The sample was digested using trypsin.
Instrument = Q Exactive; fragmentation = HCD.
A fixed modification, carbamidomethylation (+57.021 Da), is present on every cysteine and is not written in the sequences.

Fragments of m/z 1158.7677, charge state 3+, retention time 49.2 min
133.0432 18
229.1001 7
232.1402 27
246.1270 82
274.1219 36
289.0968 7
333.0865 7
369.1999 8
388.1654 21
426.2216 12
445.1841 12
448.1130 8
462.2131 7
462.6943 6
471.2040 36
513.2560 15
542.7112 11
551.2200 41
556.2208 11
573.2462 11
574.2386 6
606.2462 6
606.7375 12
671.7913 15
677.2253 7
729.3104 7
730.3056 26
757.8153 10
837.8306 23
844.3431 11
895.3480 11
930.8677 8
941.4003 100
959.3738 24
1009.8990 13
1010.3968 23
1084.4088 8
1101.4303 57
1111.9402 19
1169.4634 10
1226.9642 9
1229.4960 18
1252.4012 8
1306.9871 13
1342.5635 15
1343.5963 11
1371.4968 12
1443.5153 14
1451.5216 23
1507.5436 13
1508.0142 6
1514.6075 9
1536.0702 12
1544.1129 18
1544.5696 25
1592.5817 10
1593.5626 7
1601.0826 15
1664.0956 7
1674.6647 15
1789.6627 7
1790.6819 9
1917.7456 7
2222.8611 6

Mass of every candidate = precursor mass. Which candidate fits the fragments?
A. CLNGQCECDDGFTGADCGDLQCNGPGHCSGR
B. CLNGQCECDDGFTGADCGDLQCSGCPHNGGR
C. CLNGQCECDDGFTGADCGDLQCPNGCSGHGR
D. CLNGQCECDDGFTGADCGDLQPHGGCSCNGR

Answer: C, CLNGQCECDDGFTGADCGDLQCPNGCSGHGR. How many b and y ions does each candidate match? 32 for A, 33 for B, 37 for C and 30 for D.

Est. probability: 99%
Fragment annotation: a1 = 133.0432, y2 = 232.1402, a2 = 246.1270, b2 = 274.1219, internal QC = 289.0968, internal DCG = 333.0865, y3 = 369.1999, b3 = 388.1654, y4 = 426.2216, b4 = 445.1841, internal CDDG = 448.1130, y9-NH3(2+) = 462.6943, y9(2+) = 471.2040, y5 = 513.2560, y10-NH3(2+) = 542.7112, y10(2+) = 551.2200, b5-NH3 = 556.2208, b5 = 573.2462, y11-H2O(2+) = 606.2462, y11-NH3(2+) = 606.7375, y12(2+) = 671.7913, y13(2+) = 729.3104, y7 = 730.3056, y14(2+) = 757.8153, y15(2+) = 837.8306, y8 = 844.3431, y16(2+) = 895.3480, y17(2+) = 930.8677, y9 = 941.4003, y18(2+) = 959.3738, y19(2+) = 1009.8990, y19(2+) 13C = 1010.3968, y10-NH3 = 1084.4088, y10 = 1101.4303, y21(2+) = 1111.9402, y22(2+) = 1169.4634, y23(2+) = 1226.9642, y11 = 1229.4960, b10 = 1252.4012, y24(2+) = 1306.9871, y12 = 1342.5635, y25(2+) = 1371.4968, y26(2+) = 1451.5216, y14 = 1514.6075, y29-NH3(2+) = 1592.5817, y29(2+) = 1601.0826, y15 = 1674.6647, y16 = 1789.6627, y18 = 1917.7456, y21 = 2222.8611